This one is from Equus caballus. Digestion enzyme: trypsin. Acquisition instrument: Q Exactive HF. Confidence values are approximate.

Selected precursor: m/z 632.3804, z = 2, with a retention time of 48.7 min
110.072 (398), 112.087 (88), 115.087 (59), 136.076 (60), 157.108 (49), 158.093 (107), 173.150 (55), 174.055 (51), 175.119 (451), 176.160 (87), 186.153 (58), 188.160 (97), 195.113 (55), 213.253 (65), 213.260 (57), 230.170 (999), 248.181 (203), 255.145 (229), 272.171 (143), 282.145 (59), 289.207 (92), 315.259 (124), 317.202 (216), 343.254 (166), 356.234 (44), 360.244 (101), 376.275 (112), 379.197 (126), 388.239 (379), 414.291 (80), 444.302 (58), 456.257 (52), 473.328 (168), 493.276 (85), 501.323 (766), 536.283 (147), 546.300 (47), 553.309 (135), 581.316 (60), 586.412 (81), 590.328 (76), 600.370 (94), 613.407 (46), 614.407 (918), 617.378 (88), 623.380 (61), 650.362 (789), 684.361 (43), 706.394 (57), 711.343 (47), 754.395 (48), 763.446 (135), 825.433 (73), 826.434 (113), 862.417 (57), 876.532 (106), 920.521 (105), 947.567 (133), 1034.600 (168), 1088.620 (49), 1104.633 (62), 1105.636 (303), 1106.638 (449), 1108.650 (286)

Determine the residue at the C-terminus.
Arginine (R).

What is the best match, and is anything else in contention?
1. [+229.1629]-SALLPPPSPR - 99%

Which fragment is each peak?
[(230.170, "whole tag"), (614.407, "b4"), (650.362, "y6"), (501.323, "b3"), (175.119, "y1"), (388.239, "b2"), (255.145, "y2-NH3"), (317.202, "b1"), (473.328, "a3"), (536.283, "y5-NH3"), (272.171, "y2"), (763.446, "y7"), (553.309, "y5"), (947.567, "y9"), (379.197, "int. PPPS"), (158.093, "y1-NH3"), (876.532, "y8"), (360.244, "a2"), (289.207, "a1"), (112.087, "imm R-NH3"), (586.412, "a4"), (623.380, "parent-H2O(2+)"), (282.145, "int. PPS"), (195.113, "int. PP"), (456.257, "y4"), (157.108, "y1-H2O")]